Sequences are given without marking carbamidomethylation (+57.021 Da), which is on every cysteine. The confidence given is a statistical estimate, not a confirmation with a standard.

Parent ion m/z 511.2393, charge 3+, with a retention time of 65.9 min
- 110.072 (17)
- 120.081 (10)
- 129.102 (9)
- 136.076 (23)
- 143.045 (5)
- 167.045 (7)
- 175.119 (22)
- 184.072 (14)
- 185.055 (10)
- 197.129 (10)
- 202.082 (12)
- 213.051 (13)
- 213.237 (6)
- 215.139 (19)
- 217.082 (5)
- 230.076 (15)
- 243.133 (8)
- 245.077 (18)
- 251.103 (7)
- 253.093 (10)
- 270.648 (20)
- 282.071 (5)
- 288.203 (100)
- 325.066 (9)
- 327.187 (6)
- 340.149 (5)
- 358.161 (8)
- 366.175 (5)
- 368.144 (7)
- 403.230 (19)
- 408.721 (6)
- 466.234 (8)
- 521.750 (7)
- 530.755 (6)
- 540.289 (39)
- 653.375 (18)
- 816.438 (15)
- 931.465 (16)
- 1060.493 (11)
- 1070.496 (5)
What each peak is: y1 +R = 175.119, y2 +I = 288.203, y3 +D = 403.230, y4 +H = 540.289, y4^2 = 270.648, y5 +L = 653.375, y5^2 = 327.187, y6 +Y = 816.438, y6^2 = 408.721, y7 +D = 931.465, y7^2 = 466.234, y8^2 +E = 530.755, b2 +ND = 230.076, y8-H2O^2 = 521.750, b2-NH3 = 213.051, a2 = 202.082, internal-EL-CO = 215.139, internal-DE-CO = 217.082, internal-EL = 243.133, internal-DE = 245.077, internal-HD = 253.093, internal-DEL-H2O = 340.149, internal-DEL = 358.161, internal-LHD = 366.175, Imm-H = 110.072, Imm-Y = 136.076
Candidate peptides:
1. NDELEDYLHDIR, 0.99
Elemental formula: C65H98N18O25 | Monoisotopic mass: 1530.6951 Da | Precursor error: +0.7 ppm | Protein match: Myosin motor domain-containing protein (DPMN_026642, A0A9D4RDQ0) | Residues: 810-821 | Species: Dreissena polymorpha | Neutral mass: 1530.696 Da | Order not shown by the fragments: N1-D2, E3-L4

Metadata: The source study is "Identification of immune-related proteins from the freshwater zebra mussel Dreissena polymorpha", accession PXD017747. The sample was taken from Dreissena polymorpha. Protein digestion was performed with trypsin. Analysis was carried out on Q Exactive HF.